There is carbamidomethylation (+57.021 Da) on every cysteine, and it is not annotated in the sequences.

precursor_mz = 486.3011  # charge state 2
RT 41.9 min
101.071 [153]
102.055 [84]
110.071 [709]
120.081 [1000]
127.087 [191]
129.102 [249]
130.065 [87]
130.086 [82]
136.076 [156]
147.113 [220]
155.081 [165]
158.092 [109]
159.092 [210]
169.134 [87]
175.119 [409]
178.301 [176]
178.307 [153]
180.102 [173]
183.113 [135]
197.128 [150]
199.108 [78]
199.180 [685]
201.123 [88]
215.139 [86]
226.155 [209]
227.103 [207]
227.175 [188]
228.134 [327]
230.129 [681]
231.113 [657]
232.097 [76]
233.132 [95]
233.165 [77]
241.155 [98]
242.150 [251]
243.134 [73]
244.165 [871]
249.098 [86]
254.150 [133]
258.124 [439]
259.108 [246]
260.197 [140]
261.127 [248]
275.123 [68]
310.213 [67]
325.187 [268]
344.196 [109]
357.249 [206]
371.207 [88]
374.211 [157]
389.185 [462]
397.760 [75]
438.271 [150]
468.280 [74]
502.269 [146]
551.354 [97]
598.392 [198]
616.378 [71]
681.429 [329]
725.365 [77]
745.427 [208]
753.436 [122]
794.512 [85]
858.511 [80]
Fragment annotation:
* 147.11 = y1 +K
* 244.17 = y2 +P
* 357.25 = y3 +L
* 598.39 = y5 +LQ
* 745.43 = y6 +M(ox)
* 858.51 = y7 +L
* 227.18 = b2 +LL
* 374.21 = b3 +M(ox)
* 129.10 = y1-H2O
* 130.09 = y1-NH3
* 226.16 = y2-H2O
* 468.28 = y4-NH3
* 681.43 = y6-CH4SO
* 794.51 = y7-CH4SO
* 310.21 = b3-CH4SO
* 551.35 = b5-CH4SO
* 199.18 = a2
* 389.19 = internal-M(ox)LQ
* 502.27 = internal-LM(ox)LQ
* 101.07 = Imm-Q
Match: LLM(ox)LQLPK
Match probability: 0.99
Modifications: oxidation on M3
Formula: C45H82N10O11S
Calculated mass: 970.5885 Da
Explained intensity: 34%
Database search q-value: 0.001
Precursor neutral mass: 970.588 Da

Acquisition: The sample under study is from Scylla paramamosain. Proteins were cut into peptides with trypsin. The fragmentation method was HCD, and the measurements were made on Orbitrap Fusion Lumos.